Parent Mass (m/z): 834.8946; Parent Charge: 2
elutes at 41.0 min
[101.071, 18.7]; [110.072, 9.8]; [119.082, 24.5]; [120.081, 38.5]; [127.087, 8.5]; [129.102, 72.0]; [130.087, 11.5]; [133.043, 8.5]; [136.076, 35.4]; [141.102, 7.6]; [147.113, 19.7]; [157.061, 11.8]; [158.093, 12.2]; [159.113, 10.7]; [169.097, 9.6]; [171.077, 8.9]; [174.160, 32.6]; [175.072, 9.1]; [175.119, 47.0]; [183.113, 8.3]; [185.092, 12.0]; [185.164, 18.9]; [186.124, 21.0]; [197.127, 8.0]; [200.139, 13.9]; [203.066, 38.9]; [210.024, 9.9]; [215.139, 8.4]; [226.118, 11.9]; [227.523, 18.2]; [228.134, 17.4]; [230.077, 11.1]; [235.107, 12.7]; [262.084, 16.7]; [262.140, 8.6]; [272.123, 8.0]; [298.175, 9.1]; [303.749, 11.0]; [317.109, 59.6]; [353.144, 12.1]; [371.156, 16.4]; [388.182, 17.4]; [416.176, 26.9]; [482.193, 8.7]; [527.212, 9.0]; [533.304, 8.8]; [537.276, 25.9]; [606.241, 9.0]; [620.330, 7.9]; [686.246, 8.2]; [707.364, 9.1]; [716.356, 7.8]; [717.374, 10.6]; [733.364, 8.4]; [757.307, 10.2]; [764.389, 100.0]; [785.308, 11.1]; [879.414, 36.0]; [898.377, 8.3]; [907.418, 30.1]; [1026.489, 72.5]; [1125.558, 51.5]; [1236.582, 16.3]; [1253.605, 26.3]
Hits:
* SDNVQVFDGSSTSGLR, near certain
Formula: C68H109N21O28; Calculated monoisotopic mass: 1667.7751 Da; Intensity explained: 51%; Cleavages seen: 11 of 15; Organism: Drosophila melanogaster; Precursor neutral mass: 1667.775 Da; Order taken from the database: S1-D2, T12-L15
Peak assignments: 101.071: immonium Q, 120.081: immonium F, 158.093: y1-NH3, 175.072: a2, 175.119: y1, 200.139: internal VQ-CO, 203.066: b2, 228.134: internal VQ, 230.077: internal DN, 317.109: b3, 388.182: a4, 416.176: b4, 527.212: b5-NH3, 533.304: y5, 620.330: y6, 707.364: y7, 764.389: y8, 879.414: y9, 1026.489: y10, 1125.558: y11, 1236.582: y12-NH3, 1253.605: y12

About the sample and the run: The origin of the sample is Drosophila melanogaster. Recorded for this sample: extract: affinity pull-down. Proteolytic enzyme: trypsin. Which instrument and fragmentation? Q Exactive and HCD.